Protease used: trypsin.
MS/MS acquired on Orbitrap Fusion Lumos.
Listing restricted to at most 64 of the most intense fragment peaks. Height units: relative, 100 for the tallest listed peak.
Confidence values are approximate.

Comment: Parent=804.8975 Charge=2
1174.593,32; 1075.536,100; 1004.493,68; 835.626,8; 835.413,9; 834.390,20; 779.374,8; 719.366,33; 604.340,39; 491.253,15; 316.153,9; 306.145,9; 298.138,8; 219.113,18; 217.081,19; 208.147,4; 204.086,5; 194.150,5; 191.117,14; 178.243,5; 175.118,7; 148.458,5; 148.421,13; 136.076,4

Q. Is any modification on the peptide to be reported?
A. Negative.

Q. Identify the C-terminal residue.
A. That is arginine (R).

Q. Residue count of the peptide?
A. The peptide has 16 residues.

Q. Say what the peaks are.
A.
175.118: y1
491.253: y5
604.340: y6
719.366: y7
834.390: y8
1004.493: y10
1075.536: y11
1174.593: y12
219.113: b2
306.145: b3
191.117: a2
217.081: int(SE)

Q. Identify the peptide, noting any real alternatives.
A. FASEVAGIDDLGTTGR (prob. 0.99)

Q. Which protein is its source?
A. NADH-ubiquinone oxidoreductase 75 kDa subunit, mitochondrial (g.22926, A0A1B6ERQ3, Cuerna arida), residues 187 to 202 (shared; other genes: 1).

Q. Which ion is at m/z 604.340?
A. For m/z 604.340, the assignment is y6: the last 6 residues (LGTTGR), charge 1+.